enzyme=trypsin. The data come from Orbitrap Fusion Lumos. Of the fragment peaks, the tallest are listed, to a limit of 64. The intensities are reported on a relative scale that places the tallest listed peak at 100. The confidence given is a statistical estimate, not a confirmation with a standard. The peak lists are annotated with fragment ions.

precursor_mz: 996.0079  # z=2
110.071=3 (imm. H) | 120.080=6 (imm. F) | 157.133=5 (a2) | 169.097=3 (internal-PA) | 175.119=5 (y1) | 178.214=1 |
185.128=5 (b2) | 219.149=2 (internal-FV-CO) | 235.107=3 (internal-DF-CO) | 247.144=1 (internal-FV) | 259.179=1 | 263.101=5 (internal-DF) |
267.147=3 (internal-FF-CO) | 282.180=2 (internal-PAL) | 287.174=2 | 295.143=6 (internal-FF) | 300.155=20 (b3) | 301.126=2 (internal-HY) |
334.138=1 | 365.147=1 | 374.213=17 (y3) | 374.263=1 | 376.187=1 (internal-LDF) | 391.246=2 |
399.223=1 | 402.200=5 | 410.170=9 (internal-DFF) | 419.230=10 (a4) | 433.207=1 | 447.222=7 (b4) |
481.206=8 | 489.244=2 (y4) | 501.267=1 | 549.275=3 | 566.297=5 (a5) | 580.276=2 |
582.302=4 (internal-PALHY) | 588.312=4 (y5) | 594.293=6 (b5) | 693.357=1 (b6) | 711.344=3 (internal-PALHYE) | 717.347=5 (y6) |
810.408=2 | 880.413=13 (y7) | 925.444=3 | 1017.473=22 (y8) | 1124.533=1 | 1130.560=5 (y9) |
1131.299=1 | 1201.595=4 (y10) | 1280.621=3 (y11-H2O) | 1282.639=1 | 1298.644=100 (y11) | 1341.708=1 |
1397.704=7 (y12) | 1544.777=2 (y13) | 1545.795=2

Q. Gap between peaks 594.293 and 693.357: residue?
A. The separation is 99.064, consistent with valine (V) at residue mass 99.068.

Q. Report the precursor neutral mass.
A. The expression (m/z − 1.00728) × 2 evaluates to 1990.001 Da.

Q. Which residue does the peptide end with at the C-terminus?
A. R, that is, arginine.

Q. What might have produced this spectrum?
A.
#1 ALDFFVPALHYEVDAQR: 99%

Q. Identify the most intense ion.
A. The signal at m/z 1298.644 corresponds to y11, namely the last 11 residues (PALHYEVDAQR), charge 1+.

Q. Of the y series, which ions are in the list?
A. y1, y3, y4, y5, y6, y7, y8, y9, y10, y11, y12 and y13.

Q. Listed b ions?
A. b2, b3, b4, b5 and b6.